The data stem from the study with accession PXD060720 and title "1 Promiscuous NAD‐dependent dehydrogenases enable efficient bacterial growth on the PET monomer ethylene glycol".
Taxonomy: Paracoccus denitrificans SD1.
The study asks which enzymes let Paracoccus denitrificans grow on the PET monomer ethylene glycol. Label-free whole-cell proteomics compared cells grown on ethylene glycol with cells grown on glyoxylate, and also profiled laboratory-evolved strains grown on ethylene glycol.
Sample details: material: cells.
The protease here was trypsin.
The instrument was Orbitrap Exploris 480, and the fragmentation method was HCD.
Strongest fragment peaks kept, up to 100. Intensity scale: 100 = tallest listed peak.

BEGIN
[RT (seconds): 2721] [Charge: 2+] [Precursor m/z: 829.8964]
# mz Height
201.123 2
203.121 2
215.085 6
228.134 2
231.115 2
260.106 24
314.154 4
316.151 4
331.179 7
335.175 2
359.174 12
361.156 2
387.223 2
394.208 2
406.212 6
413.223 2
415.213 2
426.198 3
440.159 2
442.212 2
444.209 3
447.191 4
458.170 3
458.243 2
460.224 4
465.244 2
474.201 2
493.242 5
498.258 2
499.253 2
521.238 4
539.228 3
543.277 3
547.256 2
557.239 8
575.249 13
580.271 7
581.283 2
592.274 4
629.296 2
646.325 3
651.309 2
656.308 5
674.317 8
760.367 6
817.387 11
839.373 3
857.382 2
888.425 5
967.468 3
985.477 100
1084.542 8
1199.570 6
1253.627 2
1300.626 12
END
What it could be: {"GAMVTDVPAGPAADAGMK": "near certain"}
Modifications: none; Monoisotopic mass: 1657.7804 Da; Error: -1.3 ppm; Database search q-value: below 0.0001; Protein match: Probable periplasmic serine endoprotease DegP-like (Pden_1382, A1B1T9); Protein's organism: Paracoccus denitrificans
Peak assignments: 335.175 (y3), 406.212 (y4), 521.238 (y5), 592.274 (y6), 760.367 (y8), 817.387 (y9), 888.425 (y10), 985.477 (y11), 493.242 (y11++), 1084.542 (y12), 1199.570 (y13), 1300.626 (y14), 260.106 (b3), 359.174 (b4), 460.224 (b5), 575.249 (b6), 674.317 (b7), 967.468 (y11-H2O), 442.212 (b5-H2O), 557.239 (b6-H2O), 656.308 (b7-H2O), 331.179 (a4), 547.256 (a6), 646.325 (a7), 201.123 (internal VT), 203.121 (internal MV-CO), 231.115 (internal MV), 316.151 (internal VTD), 394.208 (internal PAGPA), 426.198 (internal PAADA), 447.191 (internal MVTD), 465.244 (internal PAGPAA)